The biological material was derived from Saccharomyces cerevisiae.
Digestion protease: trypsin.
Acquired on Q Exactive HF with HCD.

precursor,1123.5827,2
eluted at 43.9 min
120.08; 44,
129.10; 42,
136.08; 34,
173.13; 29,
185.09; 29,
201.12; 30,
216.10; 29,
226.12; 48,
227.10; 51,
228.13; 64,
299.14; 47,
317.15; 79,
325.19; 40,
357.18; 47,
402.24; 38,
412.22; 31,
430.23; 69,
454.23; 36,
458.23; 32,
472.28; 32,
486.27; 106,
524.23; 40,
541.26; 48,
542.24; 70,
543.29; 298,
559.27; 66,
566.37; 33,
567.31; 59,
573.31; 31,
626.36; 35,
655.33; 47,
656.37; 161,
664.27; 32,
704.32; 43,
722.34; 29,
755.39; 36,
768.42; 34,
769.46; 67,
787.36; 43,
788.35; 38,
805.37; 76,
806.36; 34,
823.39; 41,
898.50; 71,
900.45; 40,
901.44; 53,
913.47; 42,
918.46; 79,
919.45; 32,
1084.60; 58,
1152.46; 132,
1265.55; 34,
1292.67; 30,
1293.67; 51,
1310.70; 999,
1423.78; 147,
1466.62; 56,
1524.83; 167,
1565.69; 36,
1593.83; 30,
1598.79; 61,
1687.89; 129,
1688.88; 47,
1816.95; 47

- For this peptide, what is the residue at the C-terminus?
  Lysine, K.

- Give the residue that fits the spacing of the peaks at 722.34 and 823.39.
  The interval measures 101.05 and matches threonine (T), residue mass 101.05.

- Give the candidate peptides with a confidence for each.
  TTNLEYTLPESVEILGPQNK
P(correct): 99%

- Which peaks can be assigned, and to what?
  y(12) 1310.70, y(5) 543.29, y(14) 1524.83, y(6) 656.37, y(13) 1423.78, y(15) 1687.89, y(4) 486.27, b(8)-H2O 918.46, b(3) 317.15, b(7)-H2O 805.37, y(8) 898.50, b(5)-NH3 542.24, b(4) 430.23, y(7) 769.46, b(5) 559.27, internal NL 228.13, y(10) 1084.60, y(12)-NH3 1293.67, internal PE 227.10, internal PQ 226.12, b(5)-H2O 541.26, b(3)-H2O 299.14, internal PESVEI 655.33, internal NLE 357.18, y(16) 1816.95, b(6)-H2O 704.32, y(1)-H2O 129.10, b(7) 823.39, a(4) 402.24, b(7)-NH3 806.36, imm(Y) 136.08, b(8)-NH3 919.45, b(4)-H2O 412.22, internal TN 216.10, b(2)-H2O 185.09, b(6) 722.34